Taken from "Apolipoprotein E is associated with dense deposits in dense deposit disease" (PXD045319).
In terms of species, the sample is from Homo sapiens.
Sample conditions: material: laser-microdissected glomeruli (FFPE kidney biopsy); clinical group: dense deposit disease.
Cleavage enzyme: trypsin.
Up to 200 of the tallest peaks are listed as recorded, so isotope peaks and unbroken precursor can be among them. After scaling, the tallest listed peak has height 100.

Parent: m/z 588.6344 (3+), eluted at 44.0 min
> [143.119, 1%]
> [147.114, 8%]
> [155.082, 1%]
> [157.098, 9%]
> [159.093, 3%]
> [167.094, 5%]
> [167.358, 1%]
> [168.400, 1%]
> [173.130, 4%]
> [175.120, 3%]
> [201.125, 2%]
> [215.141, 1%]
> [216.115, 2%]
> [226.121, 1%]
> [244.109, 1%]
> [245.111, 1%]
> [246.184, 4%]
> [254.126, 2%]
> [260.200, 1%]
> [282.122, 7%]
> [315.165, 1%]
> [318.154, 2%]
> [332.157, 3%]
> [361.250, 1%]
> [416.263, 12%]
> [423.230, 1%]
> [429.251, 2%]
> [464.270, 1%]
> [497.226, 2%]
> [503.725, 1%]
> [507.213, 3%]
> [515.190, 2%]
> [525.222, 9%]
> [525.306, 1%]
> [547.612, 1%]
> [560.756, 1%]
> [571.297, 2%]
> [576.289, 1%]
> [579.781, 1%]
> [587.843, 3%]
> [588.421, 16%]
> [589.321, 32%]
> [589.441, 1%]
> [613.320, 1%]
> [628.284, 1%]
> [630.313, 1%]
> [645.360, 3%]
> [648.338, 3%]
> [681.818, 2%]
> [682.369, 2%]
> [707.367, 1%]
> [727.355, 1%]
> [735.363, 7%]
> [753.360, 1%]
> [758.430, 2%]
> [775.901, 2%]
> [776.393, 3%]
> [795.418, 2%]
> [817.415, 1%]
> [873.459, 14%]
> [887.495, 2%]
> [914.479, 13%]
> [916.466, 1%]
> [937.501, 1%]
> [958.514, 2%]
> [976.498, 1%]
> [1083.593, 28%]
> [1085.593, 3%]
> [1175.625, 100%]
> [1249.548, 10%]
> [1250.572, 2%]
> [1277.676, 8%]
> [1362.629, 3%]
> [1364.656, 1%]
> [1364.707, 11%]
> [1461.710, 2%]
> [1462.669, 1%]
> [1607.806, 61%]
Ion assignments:
y13	1607.806
y9	1083.593
y7	873.459
y11	1364.707
int(GWSH(cam))	525.222
b2	157.098
y10	1277.676
y1	147.114
int(SH(cam))	282.122
y2	246.184
immonium W	159.093
y5	648.338
b6-H2O++	332.157
y6	776.393
y12++	775.901
int(SH(cam)-CO)	254.126
int(GW-CO)	216.115
int(PQC(cam)EI)	628.284
int(GW)	244.109
int(PQ)	226.121
Proposed peptide: GVGWSH(cam)PLPQC(cam)EIVK (90%)
PTMs: carbamidomethylation on H6 and carbamidomethylation on C11
Molecular formula: C79H122N22O22S
Precursor error: -0.6 ppm
Share of listed intensity explained: 39%
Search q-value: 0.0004
Source protein: C4b-binding protein alpha chain (C4BPA, P04003)
Location: 160-174
Precursor neutral mass: 1762.881 Da
Order not shown by the fragments: G1-V2, P7-L8, C11-I13